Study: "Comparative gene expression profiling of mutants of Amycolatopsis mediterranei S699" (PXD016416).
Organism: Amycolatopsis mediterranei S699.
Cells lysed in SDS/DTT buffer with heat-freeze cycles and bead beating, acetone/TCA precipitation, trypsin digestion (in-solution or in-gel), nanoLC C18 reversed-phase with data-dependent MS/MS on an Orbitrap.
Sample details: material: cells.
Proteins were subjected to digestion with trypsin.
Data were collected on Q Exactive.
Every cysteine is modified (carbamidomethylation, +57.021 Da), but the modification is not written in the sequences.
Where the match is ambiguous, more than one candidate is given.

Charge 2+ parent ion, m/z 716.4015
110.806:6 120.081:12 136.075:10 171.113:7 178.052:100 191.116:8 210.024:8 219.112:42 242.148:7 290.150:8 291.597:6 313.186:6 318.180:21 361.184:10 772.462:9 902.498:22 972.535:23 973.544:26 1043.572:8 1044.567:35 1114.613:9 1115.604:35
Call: FAVAAAETVAAAALR (high)
Modified residues: none
Molecular formula: C64H106N18O19
Monoisotopic mass: 1430.7882 Da
Precursor error: +0.2 ppm
Matched intensity: 41%
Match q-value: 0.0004
Protein match: Magnesium chelatase subunit ChlI (RAM_25115, A0A9R0NZH4)
Protein positions: 306-320
Measured neutral mass: 1430.788 Da
What each peak is:
- 772.462: y8
- 972.535: y10
- 1043.572: y11
- 1114.613: y12
- 219.112: b2
- 318.180: b3
- 191.116: a2
- 242.148: internal AVA
- 313.186: internal AVAA
- 120.081: imm(F)
- 973.544: y10 M+1